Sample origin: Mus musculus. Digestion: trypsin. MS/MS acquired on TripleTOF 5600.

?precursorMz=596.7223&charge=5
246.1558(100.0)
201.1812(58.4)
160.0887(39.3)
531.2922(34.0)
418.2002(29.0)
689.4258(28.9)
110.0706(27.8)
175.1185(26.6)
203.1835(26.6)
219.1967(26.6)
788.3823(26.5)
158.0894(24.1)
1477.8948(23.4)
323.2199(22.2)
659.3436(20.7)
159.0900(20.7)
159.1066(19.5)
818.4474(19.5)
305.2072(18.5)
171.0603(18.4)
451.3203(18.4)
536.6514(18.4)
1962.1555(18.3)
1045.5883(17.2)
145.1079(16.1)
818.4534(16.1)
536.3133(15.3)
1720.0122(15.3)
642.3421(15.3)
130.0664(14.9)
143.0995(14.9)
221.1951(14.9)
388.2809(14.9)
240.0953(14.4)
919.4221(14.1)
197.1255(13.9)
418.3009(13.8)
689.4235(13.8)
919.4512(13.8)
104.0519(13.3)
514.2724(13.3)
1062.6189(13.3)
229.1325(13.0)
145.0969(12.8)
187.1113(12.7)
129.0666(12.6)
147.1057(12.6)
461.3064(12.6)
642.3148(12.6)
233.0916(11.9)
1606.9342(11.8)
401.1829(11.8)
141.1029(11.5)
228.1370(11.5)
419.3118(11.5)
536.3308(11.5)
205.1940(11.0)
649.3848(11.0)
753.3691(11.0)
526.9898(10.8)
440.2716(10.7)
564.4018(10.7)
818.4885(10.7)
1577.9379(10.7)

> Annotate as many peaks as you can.
175.1185 [y1] | 246.1558 [y2] | 418.2002 [y4] | 531.2922 [y5] | 659.3436 [y6] | 788.3823 [y7] | 919.4221 [y8] | 461.3064 [b1] | 689.4258 [b3] | 818.4534 [b4] | 1045.5883 [b6] | 1477.8948 [b7] | 1606.9342 [b8] | 536.3133 [b8+++] | 1720.0122 [b9] | 1962.1555 [b11] | 158.0894 [y1-NH3] | 229.1325 [y2-NH3] | 401.1829 [y4-NH3] | 642.3148 [y6-NH3] | 104.0519 [imm M] | 536.6514 [b8+++ iso1]

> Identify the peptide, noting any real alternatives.
[iTRAQ8plex]-RIDEINK[iTRAQ8plex]ELNQVMEQLGDAR [high]

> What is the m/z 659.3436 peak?
m/z 659.3436, ion y6, the last 6 residues (QLGDAR), charge 1+.